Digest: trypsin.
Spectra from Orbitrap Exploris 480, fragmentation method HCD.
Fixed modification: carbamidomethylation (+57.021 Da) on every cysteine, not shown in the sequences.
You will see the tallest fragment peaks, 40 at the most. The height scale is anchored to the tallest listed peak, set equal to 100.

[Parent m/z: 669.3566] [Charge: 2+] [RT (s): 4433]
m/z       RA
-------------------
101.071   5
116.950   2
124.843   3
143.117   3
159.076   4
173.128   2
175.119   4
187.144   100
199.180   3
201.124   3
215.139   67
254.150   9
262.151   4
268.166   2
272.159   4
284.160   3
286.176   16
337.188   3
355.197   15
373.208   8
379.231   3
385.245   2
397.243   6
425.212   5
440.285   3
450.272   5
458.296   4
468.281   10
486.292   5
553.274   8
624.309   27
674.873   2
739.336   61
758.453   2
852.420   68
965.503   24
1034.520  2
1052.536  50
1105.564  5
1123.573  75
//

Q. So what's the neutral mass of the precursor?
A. The expression (m/z − 1.00728) × 2 evaluates to 1336.699 Da.

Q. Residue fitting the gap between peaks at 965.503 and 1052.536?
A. Taking the difference yields 87.033, in agreement with serine (S), residue mass 87.032.

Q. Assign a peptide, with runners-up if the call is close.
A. TLASLIDAQYSR, probability 99%

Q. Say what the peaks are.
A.
m/z 101.071: immonium Q
m/z 159.076: int. AS
m/z 173.128: int. SL-CO
m/z 175.119: y1
m/z 187.144: a2
m/z 201.124: int. SL
m/z 215.139: b2
m/z 254.150: int. LAS-H2O
m/z 262.151: y2
m/z 268.166: b3-H2O
m/z 272.159: int. LAS
m/z 286.176: b3
m/z 355.197: b4-H2O
m/z 373.208: b4
m/z 385.245: int. LASL
m/z 425.212: y3
m/z 458.296: a5
m/z 468.281: b5-H2O
m/z 486.292: b5
m/z 553.274: y4
m/z 624.309: y5
m/z 739.336: y6
m/z 852.420: y7
m/z 965.503: y8
m/z 1034.520: y9-H2O
m/z 1052.536: y9
m/z 1105.564: y10-H2O
m/z 1123.573: y10

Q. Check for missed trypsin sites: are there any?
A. None were missed.

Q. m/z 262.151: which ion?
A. mz=262.151; ion=y2; description=the last 2 residues (SR), charge 1+